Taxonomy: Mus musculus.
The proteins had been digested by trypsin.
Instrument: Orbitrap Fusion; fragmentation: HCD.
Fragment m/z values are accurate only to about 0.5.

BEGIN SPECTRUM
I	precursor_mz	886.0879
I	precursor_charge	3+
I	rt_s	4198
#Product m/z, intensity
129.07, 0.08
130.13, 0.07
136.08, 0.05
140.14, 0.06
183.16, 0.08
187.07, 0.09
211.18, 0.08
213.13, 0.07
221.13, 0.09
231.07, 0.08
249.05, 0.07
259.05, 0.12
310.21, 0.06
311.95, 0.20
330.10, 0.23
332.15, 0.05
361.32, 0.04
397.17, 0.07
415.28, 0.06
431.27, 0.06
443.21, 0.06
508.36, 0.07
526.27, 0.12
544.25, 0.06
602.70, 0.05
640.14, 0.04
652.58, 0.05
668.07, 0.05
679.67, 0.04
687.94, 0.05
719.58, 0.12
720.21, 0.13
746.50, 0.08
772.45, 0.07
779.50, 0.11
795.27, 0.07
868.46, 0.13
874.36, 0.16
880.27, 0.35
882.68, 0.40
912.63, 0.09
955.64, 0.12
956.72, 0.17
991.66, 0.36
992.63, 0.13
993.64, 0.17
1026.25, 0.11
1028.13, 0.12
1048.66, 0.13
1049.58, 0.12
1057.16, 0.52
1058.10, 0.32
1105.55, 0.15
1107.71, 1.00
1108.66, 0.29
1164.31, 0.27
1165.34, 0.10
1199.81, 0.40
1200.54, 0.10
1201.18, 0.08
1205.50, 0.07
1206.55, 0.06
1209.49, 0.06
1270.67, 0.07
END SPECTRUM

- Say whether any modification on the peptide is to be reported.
  Nope.

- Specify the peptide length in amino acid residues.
  24 residues long.

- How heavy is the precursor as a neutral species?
  The m/z less the proton mass (1.00728), all multiplied by 3, is 2655.242 Da.

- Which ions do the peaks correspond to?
  361.32 [y3 +LTK], 1105.55 [y10], 882.68 [y16(2+)], 991.66 [y18(2+) +AF], 1057.16 [y19(2+) +M], 1107.71 [y20(2+) +T], 1164.31 [y21(2+) +L], 1199.81 [y22(2+) +A], 259.05 [b2 +EE], 330.10 [b3 +A], 443.21 [b4 +L], 544.25 [b5 +T], 129.07 [y1-18], 526.27 [b5-18], 231.07 [a2], 415.28 [a4], 1048.66 [y9 or y19-17(2+)], 880.27 [precursor-18(3+)]

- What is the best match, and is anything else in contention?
  EEALTMAFRGEQSTGENSLEDLTK
ID confidence: very strong

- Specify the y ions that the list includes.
  y3, y10, y16, y18, y19, y20, y21 and y22.